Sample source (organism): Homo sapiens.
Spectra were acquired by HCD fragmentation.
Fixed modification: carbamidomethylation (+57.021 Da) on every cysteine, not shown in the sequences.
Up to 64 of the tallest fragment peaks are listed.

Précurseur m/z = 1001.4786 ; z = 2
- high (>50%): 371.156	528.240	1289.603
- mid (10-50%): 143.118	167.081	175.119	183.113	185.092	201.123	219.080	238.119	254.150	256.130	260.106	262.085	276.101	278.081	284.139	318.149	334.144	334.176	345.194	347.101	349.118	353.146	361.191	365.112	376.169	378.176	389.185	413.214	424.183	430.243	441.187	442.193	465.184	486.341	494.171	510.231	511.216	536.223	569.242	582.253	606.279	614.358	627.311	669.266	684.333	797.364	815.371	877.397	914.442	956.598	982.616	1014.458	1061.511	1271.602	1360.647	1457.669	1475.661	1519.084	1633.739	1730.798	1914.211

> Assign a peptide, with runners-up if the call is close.
ISAPSADAPMFVMGVN[Deamidated]HEK, probability 0.99

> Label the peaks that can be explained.
internal PS-H2O 167.081 | b(2)-H2O 183.113 | internal PS 185.092 | b(2) 201.123 | internal SAP-H2O 238.119 | b(3)-H2O 254.150 | internal SAP 256.130 | internal PSAD 371.156 | internal PMF 376.169 | y(3) 413.214 | internal PSADA 442.193 | y(4)-H2O 510.231 | y(4)-NH3 511.216 | y(4) 528.240 | internal PMFVM 606.279 | y(5) 627.311 | y(6) 684.333 | y(7)-H2O 797.364 | y(7) 815.371 | y(8) 914.442 | y(9) 1061.511 | y(11)-H2O 1271.602 | y(11) 1289.603 | y(12) 1360.647 | y(13)-H2O 1457.669 | y(13) 1475.661 | y(15) 1633.739 | y(16) 1730.798

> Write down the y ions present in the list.
y3, y4, y5, y6, y7, y8, y9, y11, y12, y13, y15 and y16.

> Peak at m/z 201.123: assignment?
What appears at m/z 201.123 is b(2), namely the first 2 residues (IS), charge 1+.